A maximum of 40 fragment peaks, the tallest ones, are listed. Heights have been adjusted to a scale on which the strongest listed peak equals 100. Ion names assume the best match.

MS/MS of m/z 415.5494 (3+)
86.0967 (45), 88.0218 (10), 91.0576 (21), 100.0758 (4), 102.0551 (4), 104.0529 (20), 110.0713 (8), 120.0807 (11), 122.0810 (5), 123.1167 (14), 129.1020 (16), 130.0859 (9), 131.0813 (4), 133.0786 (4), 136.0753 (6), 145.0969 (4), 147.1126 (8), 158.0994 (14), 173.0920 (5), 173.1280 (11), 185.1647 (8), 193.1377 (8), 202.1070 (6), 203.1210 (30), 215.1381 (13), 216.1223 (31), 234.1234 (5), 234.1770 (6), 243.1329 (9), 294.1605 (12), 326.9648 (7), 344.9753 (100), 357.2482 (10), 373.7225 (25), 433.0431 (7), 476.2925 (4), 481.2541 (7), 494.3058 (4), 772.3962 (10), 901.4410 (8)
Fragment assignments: 86.0967 -> imm(L/I), 102.0551 -> imm(E), 104.0529 -> imm(M), 110.0713 -> imm(H), 129.1020 -> y(1)-18, 130.0859 -> y(1)-17, 136.0753 -> imm(Y), 147.1126 -> y(1), 203.1210 -> a(2), 357.2482 -> y(3), 476.2925 -> y(4)-18, 494.3058 -> y(4), 772.3962 -> y(6), 901.4410 -> y(7)
Sequence: MVLEYDHPLK
Confidence: 0.99
PTMs: none | Chemical formula: C57H89N13O16S | Theoretical neutral mass: 1243.6271 Da | Explained intensity: 34% | Protein's organism: Homo sapiens | Neutral mass: 1243.626 Da | Order not fixed by the main ion series: M1-L3, Y5-D6, P8-L9

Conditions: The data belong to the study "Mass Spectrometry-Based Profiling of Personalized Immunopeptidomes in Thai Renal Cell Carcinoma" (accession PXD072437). Taxonomy: Homo sapiens. Immunopeptidomes of renal cell carcinoma tumours from 13 patients were profiled to find tumour-specific HLA class I ligands and neoantigens. Patient exome sequencing gave personalised protein databases. Peptides were identified by database search and de novo sequencing, and each tumour's peptides were fractionated and run as a fraction series. Sample details: material: kidney tumour tissue; clinical group: renal cell carcinoma; extract: HLA class I immunopeptides (W6/32 immunoprecipitation); fraction: 2. No protease step here; the peptides were measured undigested. Recorded on Q Exactive HF.